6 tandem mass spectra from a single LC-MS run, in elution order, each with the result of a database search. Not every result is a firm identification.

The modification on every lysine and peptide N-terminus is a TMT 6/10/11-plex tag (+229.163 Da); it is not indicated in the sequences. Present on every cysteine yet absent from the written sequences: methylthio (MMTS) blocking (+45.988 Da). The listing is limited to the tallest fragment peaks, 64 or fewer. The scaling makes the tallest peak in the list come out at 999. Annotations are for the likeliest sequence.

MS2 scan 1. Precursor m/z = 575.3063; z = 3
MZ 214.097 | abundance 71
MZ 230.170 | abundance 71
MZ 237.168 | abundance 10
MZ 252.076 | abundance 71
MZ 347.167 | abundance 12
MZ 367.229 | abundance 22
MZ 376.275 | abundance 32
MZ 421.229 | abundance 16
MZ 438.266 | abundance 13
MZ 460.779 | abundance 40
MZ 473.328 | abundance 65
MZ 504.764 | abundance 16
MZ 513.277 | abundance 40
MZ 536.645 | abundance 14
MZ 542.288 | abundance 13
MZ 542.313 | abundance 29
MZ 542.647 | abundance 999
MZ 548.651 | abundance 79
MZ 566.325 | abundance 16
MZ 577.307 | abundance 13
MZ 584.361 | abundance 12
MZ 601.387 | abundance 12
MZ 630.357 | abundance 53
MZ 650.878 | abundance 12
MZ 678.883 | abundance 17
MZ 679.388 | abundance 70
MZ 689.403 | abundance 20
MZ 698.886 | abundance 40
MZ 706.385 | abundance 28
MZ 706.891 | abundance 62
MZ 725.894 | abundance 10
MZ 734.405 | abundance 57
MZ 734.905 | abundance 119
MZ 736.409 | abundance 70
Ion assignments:
230.170  cleaved tag
237.168  y2(2+)
367.229  b1
376.275  y1
438.266  b2
460.779  y5(2+)
473.328  y2
513.277  b7-98(2+)
542.647  p-98(3+)
566.325  b3
577.307  b8-98(2+)
584.361  y3-17
601.387  y3
630.357  y9-98(2+)
706.385  b5-98
Peptide: HAQAS(+79.97)YRQPK
Chance of being right: 0.99
Lower-ranked matches: n/a

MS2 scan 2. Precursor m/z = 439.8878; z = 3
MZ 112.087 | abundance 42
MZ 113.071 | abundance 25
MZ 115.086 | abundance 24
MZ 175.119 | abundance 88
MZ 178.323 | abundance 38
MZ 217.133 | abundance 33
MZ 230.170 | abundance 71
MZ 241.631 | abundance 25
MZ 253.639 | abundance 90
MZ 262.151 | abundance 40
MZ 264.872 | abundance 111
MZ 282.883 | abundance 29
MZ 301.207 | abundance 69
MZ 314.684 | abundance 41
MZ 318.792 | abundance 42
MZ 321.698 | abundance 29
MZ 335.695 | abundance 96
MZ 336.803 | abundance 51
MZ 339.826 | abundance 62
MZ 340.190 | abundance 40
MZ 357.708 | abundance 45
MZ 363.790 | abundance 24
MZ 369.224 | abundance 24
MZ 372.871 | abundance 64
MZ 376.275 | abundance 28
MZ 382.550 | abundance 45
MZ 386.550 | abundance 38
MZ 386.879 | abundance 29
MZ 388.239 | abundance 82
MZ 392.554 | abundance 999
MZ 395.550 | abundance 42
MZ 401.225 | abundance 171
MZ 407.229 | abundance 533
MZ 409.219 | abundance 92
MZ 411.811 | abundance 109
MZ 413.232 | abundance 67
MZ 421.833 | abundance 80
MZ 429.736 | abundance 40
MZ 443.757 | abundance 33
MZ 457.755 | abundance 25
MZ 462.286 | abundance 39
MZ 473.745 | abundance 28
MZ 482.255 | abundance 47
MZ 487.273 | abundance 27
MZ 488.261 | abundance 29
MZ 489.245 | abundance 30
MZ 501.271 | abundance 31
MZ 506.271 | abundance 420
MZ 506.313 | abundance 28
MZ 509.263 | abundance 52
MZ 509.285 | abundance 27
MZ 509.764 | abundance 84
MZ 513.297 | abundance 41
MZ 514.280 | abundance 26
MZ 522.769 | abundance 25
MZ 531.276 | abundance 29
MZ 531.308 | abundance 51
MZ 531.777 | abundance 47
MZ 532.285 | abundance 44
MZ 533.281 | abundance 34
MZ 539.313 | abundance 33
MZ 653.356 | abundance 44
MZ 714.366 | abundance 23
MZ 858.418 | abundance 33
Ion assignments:
112.087  Imm-R-17
175.119  y1
230.170  cleaved tag
253.639  y4(2+)
262.151  y2
301.207  b1
357.708  b5-98(2+)
388.239  b2
407.229  p-98(3+)
409.219  y3
488.261  y4-18
489.245  y4-17
506.271  y4
Peptide: ASTS(+79.97)RPFSR
Chance of being right: 0.50
Lower-ranked matches: AST(+79.97)SRPFSR - 0.45
The peaks do not settle the modification site.

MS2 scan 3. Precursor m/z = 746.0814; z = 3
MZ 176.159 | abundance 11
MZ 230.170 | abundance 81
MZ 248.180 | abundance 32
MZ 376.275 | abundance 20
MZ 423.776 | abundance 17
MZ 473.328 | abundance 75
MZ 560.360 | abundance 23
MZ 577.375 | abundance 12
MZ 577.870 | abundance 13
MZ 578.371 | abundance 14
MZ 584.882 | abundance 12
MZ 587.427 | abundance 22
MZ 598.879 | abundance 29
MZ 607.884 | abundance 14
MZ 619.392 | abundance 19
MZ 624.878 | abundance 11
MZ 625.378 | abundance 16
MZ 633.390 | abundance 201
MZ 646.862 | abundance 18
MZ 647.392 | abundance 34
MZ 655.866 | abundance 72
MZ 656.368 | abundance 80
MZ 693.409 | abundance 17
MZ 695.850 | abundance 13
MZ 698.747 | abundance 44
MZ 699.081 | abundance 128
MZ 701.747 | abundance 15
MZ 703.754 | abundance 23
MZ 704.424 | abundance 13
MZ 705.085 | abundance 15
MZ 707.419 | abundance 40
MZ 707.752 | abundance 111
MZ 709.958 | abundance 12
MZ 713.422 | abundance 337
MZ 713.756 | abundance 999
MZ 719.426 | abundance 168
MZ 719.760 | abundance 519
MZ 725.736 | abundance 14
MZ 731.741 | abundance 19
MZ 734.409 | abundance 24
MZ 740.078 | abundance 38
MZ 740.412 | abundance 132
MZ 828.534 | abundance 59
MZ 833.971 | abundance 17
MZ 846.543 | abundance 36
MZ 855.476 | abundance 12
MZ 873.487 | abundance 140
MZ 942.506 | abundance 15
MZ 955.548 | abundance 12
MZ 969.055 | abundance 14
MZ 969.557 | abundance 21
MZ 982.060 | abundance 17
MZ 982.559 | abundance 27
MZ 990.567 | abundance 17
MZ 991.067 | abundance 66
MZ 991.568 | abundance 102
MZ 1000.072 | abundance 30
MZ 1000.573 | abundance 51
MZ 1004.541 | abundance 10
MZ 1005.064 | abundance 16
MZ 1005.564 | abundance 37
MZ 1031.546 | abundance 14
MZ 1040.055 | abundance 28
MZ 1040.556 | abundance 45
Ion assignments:
230.170  cleaved tag
376.275  y1
423.776  b4(2+)
473.328  y2
560.360  y3
587.427  b1
598.879  b7(2+)
633.390  b8-98(2+)
646.862  y10-98(2+)
647.392  y4
695.850  y10(2+)
713.422  p-98(3+)
740.078  p-18(3+)
740.412  p-17(3+)
828.534  b4-18
846.543  b4
855.476  y6-18
873.487  y6
942.506  y7-98
Peptide: KGTTPPRS(+79.97)PESSPK
Chance of being right: 0.99
Lower-ranked matches: n/a

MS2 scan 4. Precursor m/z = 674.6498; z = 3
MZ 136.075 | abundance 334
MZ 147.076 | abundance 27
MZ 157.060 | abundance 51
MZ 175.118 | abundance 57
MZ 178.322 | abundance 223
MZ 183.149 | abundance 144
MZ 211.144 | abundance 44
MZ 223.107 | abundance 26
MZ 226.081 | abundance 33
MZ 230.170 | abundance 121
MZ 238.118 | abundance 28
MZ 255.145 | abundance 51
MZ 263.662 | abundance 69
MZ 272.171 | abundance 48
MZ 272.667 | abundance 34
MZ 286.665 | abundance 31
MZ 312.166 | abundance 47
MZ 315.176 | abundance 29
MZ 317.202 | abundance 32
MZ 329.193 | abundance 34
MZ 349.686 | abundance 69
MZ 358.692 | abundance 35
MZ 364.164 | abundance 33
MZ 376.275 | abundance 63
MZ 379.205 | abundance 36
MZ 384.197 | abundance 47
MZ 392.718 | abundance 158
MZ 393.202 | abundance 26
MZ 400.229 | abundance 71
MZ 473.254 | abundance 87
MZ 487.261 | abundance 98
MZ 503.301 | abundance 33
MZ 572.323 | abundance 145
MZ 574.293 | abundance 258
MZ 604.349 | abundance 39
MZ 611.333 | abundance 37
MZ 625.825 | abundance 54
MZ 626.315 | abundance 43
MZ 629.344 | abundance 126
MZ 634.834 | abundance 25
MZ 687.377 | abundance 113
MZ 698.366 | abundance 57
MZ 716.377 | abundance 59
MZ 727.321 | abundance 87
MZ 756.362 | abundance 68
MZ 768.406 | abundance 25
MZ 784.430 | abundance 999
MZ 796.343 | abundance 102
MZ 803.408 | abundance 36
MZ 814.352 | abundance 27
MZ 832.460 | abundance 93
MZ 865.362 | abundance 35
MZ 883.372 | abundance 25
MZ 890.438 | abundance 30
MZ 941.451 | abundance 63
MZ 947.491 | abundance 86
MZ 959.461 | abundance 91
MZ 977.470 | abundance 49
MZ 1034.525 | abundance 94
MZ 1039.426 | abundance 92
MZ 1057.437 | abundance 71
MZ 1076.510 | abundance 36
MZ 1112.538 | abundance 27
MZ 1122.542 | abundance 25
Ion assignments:
136.075  Imm-Y
175.118  y1
183.149  internal PI-28
211.144  internal PI
230.170  cleaved tag
255.145  y2-17
272.171  y2
312.166  y3-17
317.202  b1
329.193  y3
392.718  y8(2+)
400.229  y4
473.254  b3-98
487.261  y5
572.323  b4-98
574.293  y6
629.344  b5-98
687.377  y7
716.377  b6-98
727.321  b5
784.430  y8
796.343  b6-18
803.408  b7-98
814.352  b6
883.372  b7-18
890.438  b8-98
947.491  y9
977.470  b9-98
1034.525  y10
1057.437  b9-18
Peptide: SSS(+79.97)VGSSSSYPISSAGPR
Chance of being right: 0.55
Lower-ranked matches: SS(+79.97)SVGSSSSYPISSAGPR - 0.40
The peaks do not settle the modification site.

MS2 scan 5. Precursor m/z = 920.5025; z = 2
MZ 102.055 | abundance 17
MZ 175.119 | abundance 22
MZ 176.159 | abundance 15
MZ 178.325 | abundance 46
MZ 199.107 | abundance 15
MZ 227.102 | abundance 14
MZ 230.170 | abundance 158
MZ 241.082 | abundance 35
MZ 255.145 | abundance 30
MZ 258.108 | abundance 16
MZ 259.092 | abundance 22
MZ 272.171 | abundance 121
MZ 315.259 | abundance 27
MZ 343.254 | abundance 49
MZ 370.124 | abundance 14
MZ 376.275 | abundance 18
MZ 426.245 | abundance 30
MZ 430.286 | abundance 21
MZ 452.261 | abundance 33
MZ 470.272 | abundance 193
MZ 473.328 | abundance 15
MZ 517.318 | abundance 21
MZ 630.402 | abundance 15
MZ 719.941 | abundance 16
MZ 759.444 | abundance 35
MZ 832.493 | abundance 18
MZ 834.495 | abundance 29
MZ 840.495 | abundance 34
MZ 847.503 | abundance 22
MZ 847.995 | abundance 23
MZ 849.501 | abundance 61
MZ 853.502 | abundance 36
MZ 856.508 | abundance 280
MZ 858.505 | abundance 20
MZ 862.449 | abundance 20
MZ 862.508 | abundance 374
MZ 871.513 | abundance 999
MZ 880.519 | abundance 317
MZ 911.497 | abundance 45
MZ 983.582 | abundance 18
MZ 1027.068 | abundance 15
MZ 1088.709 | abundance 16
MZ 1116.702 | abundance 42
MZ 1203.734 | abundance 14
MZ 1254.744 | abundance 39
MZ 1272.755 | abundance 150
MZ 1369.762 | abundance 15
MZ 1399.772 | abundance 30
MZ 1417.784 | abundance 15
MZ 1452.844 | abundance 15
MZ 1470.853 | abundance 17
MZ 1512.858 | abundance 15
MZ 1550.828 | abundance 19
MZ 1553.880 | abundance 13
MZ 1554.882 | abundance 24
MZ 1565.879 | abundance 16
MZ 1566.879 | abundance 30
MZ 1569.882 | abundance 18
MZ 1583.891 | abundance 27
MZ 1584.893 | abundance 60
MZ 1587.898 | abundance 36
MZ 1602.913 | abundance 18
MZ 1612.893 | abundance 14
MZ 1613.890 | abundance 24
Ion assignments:
102.055  Imm-E
175.119  y1
199.107  internal PT
230.170  cleaved tag
255.145  y2-17
272.171  y2
315.259  a1
343.254  b1
430.286  b2
452.261  y4-18
470.272  y4
517.318  b3
630.402  b4
759.444  b5
871.513  p-98(2+)
911.497  p-18(2+)
983.582  y7-98
1088.709  a6
1116.702  b6
1203.734  b7
1272.755  b8-98
1399.772  y11-98
1470.853  b10-98
1550.828  b10-18
Peptide: LSSLEKSS(+79.97)PTPR
Chance of being right: 0.99
Lower-ranked matches: n/a

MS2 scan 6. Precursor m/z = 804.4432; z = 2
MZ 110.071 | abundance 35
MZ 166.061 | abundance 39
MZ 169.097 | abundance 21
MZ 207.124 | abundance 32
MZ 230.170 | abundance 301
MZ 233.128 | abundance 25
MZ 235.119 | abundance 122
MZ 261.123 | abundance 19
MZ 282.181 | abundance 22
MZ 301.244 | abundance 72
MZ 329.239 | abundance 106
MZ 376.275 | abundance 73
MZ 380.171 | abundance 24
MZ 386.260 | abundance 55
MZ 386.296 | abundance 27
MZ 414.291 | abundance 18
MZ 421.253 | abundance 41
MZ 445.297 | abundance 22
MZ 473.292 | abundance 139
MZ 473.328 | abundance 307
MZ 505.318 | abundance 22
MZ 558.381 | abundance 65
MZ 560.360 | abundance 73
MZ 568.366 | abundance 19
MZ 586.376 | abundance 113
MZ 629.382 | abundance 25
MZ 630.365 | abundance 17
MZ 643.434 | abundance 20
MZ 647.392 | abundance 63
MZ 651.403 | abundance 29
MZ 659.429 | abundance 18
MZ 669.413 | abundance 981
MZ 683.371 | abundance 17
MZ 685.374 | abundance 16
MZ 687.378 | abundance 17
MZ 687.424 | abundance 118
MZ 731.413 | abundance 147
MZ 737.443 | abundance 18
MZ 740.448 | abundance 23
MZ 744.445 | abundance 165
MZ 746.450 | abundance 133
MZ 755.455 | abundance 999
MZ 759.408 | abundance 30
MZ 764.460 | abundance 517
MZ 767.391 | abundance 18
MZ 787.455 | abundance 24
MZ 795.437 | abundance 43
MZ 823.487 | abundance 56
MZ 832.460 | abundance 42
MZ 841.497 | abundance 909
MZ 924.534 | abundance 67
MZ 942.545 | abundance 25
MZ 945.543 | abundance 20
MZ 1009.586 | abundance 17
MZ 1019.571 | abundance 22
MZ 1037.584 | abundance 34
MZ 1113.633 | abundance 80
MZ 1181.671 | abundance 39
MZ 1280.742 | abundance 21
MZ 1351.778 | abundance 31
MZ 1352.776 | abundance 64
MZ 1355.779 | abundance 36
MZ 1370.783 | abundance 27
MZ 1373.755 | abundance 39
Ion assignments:
230.170  cleaved tag
301.244  a1
329.239  b1
376.275  y1
386.260  b2
421.253  y6(2+)
445.297  a3
473.292  b3
473.328  y2
558.381  a4
560.360  y3
568.366  b4-18
586.376  b4
629.382  y4-18
630.365  y4-17
647.392  y4
669.413  b5-98
744.445  y5
755.455  p-98(2+)
767.391  b5
795.437  p-18(2+)
823.487  y6-18
841.497  y6
924.534  y7-98
1037.584  b9-98
1181.671  y10-98
Peptide: VGSLT(+79.97)PPSSPK
Chance of being right: 0.99
Lower-ranked matches: n/a

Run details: Sample origin: Mus musculus. Experimental condition: strain: C57BL/6J; material: quadriceps muscle; extract: TiO2 phosphopeptide enrichment (acetyl-lysine flow-through); sex: female; mixed groups: young, aged, aged + Corylin, pooled reference. The proteins had been digested by trypsin. Instrument | Orbitrap Fusion Lumos.